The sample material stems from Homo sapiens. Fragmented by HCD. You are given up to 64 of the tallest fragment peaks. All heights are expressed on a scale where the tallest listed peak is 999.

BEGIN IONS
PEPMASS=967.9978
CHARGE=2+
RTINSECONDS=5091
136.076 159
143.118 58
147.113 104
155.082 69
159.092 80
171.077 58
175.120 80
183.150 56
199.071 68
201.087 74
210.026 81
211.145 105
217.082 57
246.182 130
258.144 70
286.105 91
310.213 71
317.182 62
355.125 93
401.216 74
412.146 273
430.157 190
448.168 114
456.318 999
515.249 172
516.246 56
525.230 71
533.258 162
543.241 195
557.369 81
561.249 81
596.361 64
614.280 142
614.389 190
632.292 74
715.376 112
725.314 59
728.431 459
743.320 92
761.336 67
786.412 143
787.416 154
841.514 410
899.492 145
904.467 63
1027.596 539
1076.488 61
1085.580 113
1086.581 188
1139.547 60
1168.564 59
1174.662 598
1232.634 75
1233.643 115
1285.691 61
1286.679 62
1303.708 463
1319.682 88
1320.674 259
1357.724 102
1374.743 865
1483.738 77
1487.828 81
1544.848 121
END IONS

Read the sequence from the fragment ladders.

Precursor m/z = 967.9978, charge = 2+, neutral mass = 1933.981 Da.

y ladder, starting at 19.018 for water plus a proton, read from the C-terminus:
y1 147.113: +128.095 = K
y2 246.182: +99.069 = V
y4 456.318: +210.136 = a gap, perhaps L/I + P
y5 557.369: +101.051 = T
y6 614.389: +57.020 = G
y7 728.431: +114.042 = N
y8 841.514: +113.083 = L/I
y9 1027.596: +186.082 = W
y10 1174.662: +147.066 = F
y11 1303.708: +129.046 = E
y12 1374.743: +71.035 = A
y13 1487.828: +113.085 = L/I
y14 1544.848: +57.020 = G
Spacing between the final y ion and MH+: 390.14 = an unread stretch

With a proton (1.007) as the starting point, the b ladder from the N-terminus reads:
b2 217.082: +216.075 = a gap, perhaps D + T, or E + S
b? 448.168: +231.086 = a gap, perhaps A + C(+57.02)
b? 561.249: +113.081 = L/I
b? 632.292: +71.043 = A
b? 761.336: +129.044 = E

Joining the ladders at b 217.082 and y 1544.848: 174.07 = a mass that would fit S + S

Combined: {216.075}{174.07}GLAEFWLNGT{210.136}VK. These steps give only the mass of each gap. I and L are not distinguished.

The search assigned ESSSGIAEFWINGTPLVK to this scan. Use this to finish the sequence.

- ES: calculated 216.075, observed 216.075
- SS: calculated 174.064, observed 174.07
- PL: calculated 210.137, observed 210.136
Whole peptide: calculated 1933.979 Da, measured 1933.981.

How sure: confident
Explained peaks: [(147.113, "y1"), (246.182, "y2"), (456.318, "y4"), (557.369, "y5"), (614.389, "y6"), (728.431, "y7"), (841.514, "y8"), (1027.596, "y9"), (1174.662, "y10"), (1303.708, "y11"), (1374.743, "y12"), (1487.828, "y13"), (1544.848, "y14"), (217.082, "b2"), (448.168, "b5"), (561.249, "b6"), (632.292, "b7"), (761.336, "b8"), (1285.691, "y11-18"), (1286.679, "y11-17"), (1357.724, "y12-17"), (199.071, "b2-18"), (286.105, "b3-18"), (430.157, "b5-18"), (543.241, "b6-18"), (614.280, "b7-18"), (743.320, "b8-18"), (533.258, "a6"), (183.150, "int PL-28"), (201.087, "int AE"), (211.145, "int PL"), (258.144, "int SGI"), (310.213, "int PLV"), (159.092, "W immonium")]